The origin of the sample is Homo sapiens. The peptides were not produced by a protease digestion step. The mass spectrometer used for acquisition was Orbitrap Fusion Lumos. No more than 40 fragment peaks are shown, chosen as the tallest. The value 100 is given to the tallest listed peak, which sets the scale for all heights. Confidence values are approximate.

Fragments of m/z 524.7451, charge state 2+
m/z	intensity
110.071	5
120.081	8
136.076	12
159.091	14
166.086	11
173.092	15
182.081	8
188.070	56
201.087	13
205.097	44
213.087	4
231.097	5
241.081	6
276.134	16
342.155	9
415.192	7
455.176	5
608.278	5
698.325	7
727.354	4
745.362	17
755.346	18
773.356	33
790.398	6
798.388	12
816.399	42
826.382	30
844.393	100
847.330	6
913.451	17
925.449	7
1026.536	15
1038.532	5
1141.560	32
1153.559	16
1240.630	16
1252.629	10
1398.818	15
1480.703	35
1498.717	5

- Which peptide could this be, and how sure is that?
  EERPGGFAW
How sure: 0.99
Could also be: none

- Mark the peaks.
  205.097  y1
276.134  y2
790.398  y7
415.192  b3
773.356  b7
844.393  b8
241.081  b2-H2O
608.278  b6-H2O
755.346  b7-H2O
826.382  b8-H2O
231.097  a2
745.362  a7
816.399  a8
120.081  imm. F
159.091  imm. W

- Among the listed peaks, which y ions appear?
  y1, y2 and y7.

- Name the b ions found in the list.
  b3, b7 and b8.

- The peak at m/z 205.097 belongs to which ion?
  Peak at m/z 205.097, assigned y1: the last residue (W), charge 1+.